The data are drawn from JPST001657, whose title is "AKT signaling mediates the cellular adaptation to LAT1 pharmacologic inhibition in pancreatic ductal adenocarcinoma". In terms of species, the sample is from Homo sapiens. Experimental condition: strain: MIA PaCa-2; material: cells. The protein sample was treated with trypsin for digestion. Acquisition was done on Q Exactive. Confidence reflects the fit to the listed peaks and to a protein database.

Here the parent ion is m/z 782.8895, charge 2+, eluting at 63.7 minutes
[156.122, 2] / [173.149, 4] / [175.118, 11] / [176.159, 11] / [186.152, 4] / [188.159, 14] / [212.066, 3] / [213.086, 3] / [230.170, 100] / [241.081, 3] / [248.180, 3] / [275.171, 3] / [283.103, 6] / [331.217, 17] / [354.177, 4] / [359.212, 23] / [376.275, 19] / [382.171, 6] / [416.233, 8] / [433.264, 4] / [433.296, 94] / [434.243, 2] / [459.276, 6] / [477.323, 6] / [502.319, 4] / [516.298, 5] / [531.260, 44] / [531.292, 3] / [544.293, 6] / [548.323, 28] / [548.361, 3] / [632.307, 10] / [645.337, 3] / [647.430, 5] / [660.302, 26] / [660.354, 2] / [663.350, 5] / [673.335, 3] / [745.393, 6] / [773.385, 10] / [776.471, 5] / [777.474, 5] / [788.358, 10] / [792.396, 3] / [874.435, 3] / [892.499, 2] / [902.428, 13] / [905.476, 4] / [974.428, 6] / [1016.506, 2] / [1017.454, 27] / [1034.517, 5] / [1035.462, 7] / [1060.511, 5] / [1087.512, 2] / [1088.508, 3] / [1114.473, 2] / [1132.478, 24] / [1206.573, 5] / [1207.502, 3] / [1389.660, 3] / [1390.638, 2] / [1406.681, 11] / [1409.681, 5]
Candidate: [TMT6plex]-EGDELEDN[Deamidated]GK[TMT6plex]
Estimated confidence: 99%
Modified residues: a TMT 6/10/11-plex tag on the N-terminus, deamidation on N8 and a TMT 6/10/11-plex tag on K10
Chemical formula: C59[13C]8H107N13[15N]2O27
Mass error: -1.6 ppm
Intensity explained: 71%
Cleavages seen: 9 of 9
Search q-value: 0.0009
Source protein: AP-3 complex subunit beta-1 (AP3B1, O00203)
Protein's organism: Homo sapiens
Observed mass: 1563.764 Da
Residues whose order the peaks leave open: none
Interpreted peaks:
230.170,cleaved tag
331.217,a_1
359.212,b_1
376.275,y_1
416.233,b_2
433.296,y_2
531.260,b_3
531.292,y_3-NH3
548.323,y_3
632.307,a_4
645.337,y_4-H2O
660.302,b_4
663.350,y_4
745.393,a_5
773.385,b_5
792.396,y_5
874.435,a_6
902.428,b_6
905.476,y_6
1016.506,y_7-H2O
1017.454,b_7
1034.517,y_7
1114.473,b_8-H2O
1132.478,b_8
1206.573,y_9